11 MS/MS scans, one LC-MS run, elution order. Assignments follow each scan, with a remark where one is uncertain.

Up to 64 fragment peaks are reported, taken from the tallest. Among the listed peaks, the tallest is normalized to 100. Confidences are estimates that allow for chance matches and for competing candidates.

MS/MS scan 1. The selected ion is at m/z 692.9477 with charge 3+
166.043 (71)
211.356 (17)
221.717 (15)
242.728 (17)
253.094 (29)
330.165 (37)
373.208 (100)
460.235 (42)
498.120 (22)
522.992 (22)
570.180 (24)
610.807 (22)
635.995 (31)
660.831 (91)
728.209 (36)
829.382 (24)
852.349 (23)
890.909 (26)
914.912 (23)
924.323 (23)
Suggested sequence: HDVLGHMM(ox)QC(cam)TC(cam)MGNNR
Confidence: low
Other possibilities: HDVLGHM(ox)MQC(cam)TC(cam)MGNNR (very low)
Positional isomers that this scan does not fully resolve.
Assignments (first sequence):
mz,ion
460.235,y4
330.165,b6++
253.094,b2
852.349,y7

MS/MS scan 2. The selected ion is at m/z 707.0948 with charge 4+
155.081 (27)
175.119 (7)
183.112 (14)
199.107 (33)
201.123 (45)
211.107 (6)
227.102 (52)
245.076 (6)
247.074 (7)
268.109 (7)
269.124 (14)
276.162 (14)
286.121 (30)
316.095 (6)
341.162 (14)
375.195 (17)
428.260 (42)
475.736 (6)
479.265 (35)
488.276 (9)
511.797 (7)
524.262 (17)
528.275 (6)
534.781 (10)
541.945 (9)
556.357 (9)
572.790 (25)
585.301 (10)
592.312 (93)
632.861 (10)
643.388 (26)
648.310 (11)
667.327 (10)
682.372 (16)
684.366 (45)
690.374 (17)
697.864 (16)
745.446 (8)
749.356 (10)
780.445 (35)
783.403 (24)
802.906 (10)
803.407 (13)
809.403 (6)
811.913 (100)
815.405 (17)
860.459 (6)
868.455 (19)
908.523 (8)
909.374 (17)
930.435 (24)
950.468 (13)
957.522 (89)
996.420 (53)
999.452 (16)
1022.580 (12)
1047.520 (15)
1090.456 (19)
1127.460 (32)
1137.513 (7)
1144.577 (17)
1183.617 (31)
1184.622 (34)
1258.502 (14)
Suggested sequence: KAVNDGVMDC(cam)LGGEDEINKHSKPVGR
Confidence: high
Calculated monoisotopic mass: 2824.3596 Da
Cleavages seen: 16 of 25
Assignments:
mz,ion
811.913,y15++
684.366,b7
428.260,y4
780.445,y7
643.388,y6
930.435,b9
783.403,y14++
868.455,y16++
1090.456,b10
690.374,y12++
815.405,b8
183.112,b2-NH3
803.407,y15-NH3++
1022.580,y9
585.301,b6
632.861,y11++
802.906,y15-H2O++
556.357,y5
175.119,y1
511.797,y9++
528.275,b5

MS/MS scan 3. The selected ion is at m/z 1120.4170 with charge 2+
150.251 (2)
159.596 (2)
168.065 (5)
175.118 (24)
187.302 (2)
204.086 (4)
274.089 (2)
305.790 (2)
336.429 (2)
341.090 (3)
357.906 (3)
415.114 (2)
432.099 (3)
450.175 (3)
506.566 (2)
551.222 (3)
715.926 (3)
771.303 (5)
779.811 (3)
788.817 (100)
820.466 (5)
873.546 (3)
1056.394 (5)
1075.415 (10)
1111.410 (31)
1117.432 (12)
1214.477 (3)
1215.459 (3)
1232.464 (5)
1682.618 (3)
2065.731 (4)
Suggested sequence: EC(cam)C(cam)VDGMRDNTMGYTC(cam)DR
Confidence: fairly high
Calculated monoisotopic mass: 2238.8221 Da
Cleavages seen: 7 of 17
Assignments:
mz,ion
788.817,y13++
1111.410,parent-H2O++
175.118,y1
1117.432,y9
771.303,y6
1232.464,y10
779.811,y13-H2O++
450.175,y3
551.222,y4
432.099,b3-H2O

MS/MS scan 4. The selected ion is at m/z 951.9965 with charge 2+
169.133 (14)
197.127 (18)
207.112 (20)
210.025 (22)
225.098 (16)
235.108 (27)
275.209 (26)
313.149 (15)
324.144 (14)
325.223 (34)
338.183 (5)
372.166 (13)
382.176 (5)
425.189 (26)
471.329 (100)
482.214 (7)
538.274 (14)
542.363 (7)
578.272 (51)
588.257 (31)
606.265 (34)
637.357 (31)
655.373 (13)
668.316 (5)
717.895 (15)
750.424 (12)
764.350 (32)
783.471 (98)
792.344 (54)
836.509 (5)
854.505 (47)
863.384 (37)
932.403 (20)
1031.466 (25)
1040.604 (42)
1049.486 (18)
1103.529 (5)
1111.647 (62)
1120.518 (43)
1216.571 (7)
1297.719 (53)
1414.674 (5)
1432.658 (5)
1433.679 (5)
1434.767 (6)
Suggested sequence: AYFSHWASVAPGSAPVKK
Confidence: high
Calculated monoisotopic mass: 1901.9788 Da
Cleavages seen: 11 of 17
Assignments:
mz,ion
471.329,y4
783.471,y8
1111.647,y12
792.344,b6
1297.719,y13
578.272,a5
854.505,y9
1120.518,b10
1040.604,y11
863.384,b7
606.265,b5
325.223,internal PVK
764.350,a6
588.257,b5-H2O
235.108,b2
275.209,y2
1031.466,b9-H2O
932.403,b8-H2O
207.112,a2
1049.486,b9
197.127,internal PV
225.098,internal SH
717.895,y14++
313.149,internal APGS
324.144,internal HW
169.133,internal PV-CO
372.166,internal FSH
482.214,internal SHWA
542.363,y5
1434.767,y14
836.509,y9-H2O
382.176,b3
1432.658,b14

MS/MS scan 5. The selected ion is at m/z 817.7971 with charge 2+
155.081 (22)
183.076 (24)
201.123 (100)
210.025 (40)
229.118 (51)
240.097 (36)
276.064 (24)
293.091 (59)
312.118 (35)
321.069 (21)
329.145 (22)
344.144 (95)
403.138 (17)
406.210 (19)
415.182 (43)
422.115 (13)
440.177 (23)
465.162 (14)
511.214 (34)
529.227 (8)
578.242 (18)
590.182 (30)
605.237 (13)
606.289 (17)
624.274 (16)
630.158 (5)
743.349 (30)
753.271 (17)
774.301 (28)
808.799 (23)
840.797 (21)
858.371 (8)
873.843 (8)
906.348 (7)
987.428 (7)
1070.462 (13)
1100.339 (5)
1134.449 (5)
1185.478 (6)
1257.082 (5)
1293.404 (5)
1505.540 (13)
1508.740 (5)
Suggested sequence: DIDAYC(cam)C(cam)TTNQC(cam)N
Confidence: fairly high
Calculated monoisotopic mass: 1633.5807 Da
Cleavages seen: 5 of 12
Assignments:
mz,ion
201.123,a2
344.144,b3
293.091,y2
229.118,b2
415.182,b4
276.064,y2-NH3
808.799,parent-H2O++
321.069,internal C(cam)C(cam)
578.242,b5
403.138,y3-H2O
422.115,internal C(cam)C(cam)T
Probably co-isolated: EAEQALLQC(cam)C(cam)DM(ox)EDHAEC(cam)VK/3 at m/z 818.00, with y3 406.210, b5 529.227, y5 606.289, y6 743.349, y7 858.371, y9 1134.449

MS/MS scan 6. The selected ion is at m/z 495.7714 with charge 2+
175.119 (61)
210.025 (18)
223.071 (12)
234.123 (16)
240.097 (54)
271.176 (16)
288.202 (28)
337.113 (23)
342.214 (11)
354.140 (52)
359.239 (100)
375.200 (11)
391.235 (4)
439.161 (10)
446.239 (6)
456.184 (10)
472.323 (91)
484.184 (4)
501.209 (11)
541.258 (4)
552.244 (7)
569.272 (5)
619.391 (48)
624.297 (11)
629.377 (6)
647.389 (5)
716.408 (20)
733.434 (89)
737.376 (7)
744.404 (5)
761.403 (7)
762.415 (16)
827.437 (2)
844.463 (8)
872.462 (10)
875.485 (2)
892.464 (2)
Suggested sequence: EQNFLALR
Confidence: high
Calculated monoisotopic mass: 989.5294 Da
Cleavages seen: 6 of 7
Assignments:
mz,ion
359.239,y3
472.323,y4
733.434,y6
175.119,y1
240.097,b2-H2O
354.140,b3-H2O
619.391,y5
288.202,y2
716.408,y6-NH3
271.176,y2-NH3
342.214,y3-NH3
501.209,b4-H2O
375.200,internal NFL
844.463,y7-NH3
446.239,internal NFLA

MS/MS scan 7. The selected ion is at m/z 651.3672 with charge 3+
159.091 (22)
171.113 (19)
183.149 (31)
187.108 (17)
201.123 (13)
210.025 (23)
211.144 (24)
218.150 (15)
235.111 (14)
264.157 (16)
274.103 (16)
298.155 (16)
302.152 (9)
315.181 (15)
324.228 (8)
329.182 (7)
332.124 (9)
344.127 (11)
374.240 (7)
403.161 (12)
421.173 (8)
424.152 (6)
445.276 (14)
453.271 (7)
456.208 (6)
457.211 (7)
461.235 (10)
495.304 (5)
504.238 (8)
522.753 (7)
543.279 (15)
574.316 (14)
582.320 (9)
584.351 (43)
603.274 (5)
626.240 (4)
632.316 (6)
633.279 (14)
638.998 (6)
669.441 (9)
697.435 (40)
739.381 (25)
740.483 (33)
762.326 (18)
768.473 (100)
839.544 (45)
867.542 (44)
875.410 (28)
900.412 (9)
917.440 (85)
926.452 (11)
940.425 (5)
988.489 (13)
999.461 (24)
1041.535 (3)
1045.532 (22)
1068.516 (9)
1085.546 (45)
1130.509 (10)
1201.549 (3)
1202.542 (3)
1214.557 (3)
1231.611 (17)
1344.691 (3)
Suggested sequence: RGIVSALAVPLLEEENNK
Confidence: high
Calculated monoisotopic mass: 1951.0738 Da
Cleavages seen: 9 of 17
Assignments:
mz,ion
768.473,b8
839.544,a9
1085.546,y9
867.542,b9
584.351,b6
697.435,b7
875.410,y7
762.326,y6
543.279,y9++
633.279,y5
988.489,y8
669.441,a7
1068.516,y9-NH3
504.238,y4
324.228,internal PLL
453.271,internal PLLE
495.304,b5-H2O

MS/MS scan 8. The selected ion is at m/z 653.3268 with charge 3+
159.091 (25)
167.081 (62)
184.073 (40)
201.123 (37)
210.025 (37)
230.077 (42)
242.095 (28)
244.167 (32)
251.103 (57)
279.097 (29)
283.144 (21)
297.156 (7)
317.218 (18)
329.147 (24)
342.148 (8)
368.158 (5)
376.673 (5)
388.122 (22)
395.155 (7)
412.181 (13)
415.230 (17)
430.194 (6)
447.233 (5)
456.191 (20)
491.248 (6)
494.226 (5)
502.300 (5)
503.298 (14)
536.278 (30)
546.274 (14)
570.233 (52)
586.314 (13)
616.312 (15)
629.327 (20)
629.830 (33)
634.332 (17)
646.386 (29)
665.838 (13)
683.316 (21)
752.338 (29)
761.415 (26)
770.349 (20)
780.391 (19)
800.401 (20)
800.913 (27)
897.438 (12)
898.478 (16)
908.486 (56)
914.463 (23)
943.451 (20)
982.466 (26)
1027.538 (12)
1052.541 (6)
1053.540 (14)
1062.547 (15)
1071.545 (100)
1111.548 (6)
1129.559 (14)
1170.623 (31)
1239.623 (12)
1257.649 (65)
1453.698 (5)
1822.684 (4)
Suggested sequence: QMVDNISVYFDRLTEK
Confidence: fairly high
Calculated monoisotopic mass: 1956.9615 Da
Cleavages seen: 7 of 15
Assignments:
mz,ion
1071.545,y8
1257.649,y10
908.486,y7
570.233,b5-H2O
1170.623,y9
536.278,y8++
646.386,y5
242.095,b2-H2O
761.415,y6
329.147,internal VDN
683.316,b6-H2O
629.327,y10++
770.349,b7-H2O
456.191,b4-H2O
800.401,y13++
1053.540,y8-H2O
897.438,b15-H2O++
1239.623,y10-H2O
342.148,b3-NH3
430.194,internal DNIS
Probably co-isolated: YFGSFGDVSTPAAIMGNPK/3 at m/z 653.65, with y2 244.167, b3 368.158, y4 415.230, y5 546.274, y9 898.478

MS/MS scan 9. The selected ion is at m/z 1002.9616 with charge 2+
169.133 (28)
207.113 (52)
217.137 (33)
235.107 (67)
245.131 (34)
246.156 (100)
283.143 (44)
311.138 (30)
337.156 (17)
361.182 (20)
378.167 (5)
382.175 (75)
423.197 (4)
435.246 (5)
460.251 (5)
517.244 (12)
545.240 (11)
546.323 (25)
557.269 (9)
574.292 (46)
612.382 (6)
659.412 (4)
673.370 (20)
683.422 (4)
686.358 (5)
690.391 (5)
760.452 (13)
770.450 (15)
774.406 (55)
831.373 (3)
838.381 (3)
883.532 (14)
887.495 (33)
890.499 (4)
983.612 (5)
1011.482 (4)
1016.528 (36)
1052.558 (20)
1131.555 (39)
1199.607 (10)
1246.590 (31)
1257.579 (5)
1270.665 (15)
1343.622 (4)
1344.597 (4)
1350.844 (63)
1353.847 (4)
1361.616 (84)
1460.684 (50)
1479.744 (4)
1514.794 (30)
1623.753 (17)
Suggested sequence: SFFYVDDDELTVNVDAR
Confidence: high
Calculated monoisotopic mass: 2003.9113 Da
Cleavages seen: 14 of 16
Assignments:
mz,ion
246.156,y2
1361.616,y12
382.175,b3
235.107,b2
774.406,y7
207.113,a2
1460.684,y13
574.292,y5
283.143,internal FY-CO
1131.555,y10
1016.528,y9
887.495,y8
1246.590,y11
311.138,internal FY
361.182,y3
673.370,y6
1623.753,y14
517.244,a4
545.240,b4
557.269,y5-NH3
378.167,internal YVD
435.246,y8-H2O++
460.251,y4
1344.597,y12-NH3

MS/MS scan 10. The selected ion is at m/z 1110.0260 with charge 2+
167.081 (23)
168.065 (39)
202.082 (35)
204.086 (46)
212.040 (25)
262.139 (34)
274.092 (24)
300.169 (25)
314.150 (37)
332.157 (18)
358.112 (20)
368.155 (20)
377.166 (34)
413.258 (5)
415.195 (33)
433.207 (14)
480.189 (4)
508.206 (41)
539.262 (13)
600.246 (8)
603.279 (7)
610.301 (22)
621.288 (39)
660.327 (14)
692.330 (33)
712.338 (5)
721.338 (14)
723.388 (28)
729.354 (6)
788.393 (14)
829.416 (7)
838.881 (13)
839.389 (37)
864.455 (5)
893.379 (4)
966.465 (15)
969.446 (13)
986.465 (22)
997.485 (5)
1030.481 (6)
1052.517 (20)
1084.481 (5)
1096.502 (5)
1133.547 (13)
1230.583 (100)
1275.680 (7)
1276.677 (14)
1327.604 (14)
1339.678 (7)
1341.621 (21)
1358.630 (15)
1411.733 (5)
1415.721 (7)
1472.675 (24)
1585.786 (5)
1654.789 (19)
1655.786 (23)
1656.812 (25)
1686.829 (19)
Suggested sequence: SNPSFTLNQPFFFALMDDK
Confidence: high
Calculated monoisotopic mass: 2218.0405 Da
Cleavages seen: 14 of 18
Assignments:
mz,ion
1230.583,y10
508.206,y4
621.288,y5
314.150,internal PSF-H2O
839.389,y7
202.082,b2
377.166,y3
262.139,y2
692.330,y6
723.388,internal PFFFAL
1472.675,y12
986.465,y8
610.301,internal PFFFA
1341.621,y11-NH3
368.155,b4-H2O
1686.829,y14
332.157,internal PSF
1358.630,y11
433.207,internal PSFT
1133.547,y9
969.446,y8-NH3
539.262,internal PFFF
603.279,y5-H2O
729.354,b7-H2O
1585.786,y13

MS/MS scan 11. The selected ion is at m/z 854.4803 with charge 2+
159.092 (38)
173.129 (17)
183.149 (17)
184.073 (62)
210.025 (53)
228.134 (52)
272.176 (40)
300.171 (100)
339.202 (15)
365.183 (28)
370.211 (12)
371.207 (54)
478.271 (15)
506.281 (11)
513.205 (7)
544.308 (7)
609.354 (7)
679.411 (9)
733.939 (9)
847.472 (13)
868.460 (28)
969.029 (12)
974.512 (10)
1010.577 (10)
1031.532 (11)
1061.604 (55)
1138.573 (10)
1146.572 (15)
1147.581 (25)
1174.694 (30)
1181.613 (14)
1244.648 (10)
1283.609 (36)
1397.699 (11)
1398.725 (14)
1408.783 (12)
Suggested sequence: LWAYLTIQQLLSMK
Confidence: high
Calculated monoisotopic mass: 1706.9429 Da
Cleavages seen: 7 of 13
Assignments:
mz,ion
300.171,b2
1061.604,y9
371.207,b3
272.176,a2
159.092,W immonium
1174.694,y10
365.183,y3
478.271,y4
847.472,y7
1408.783,y12
370.211,internal IQQ

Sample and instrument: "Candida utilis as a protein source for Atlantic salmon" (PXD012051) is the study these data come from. The sample was prepared from Salmo salar. Experimental condition: material: blood plasma. The protein sample was treated with trypsin for digestion. Instrument | Q Exactive.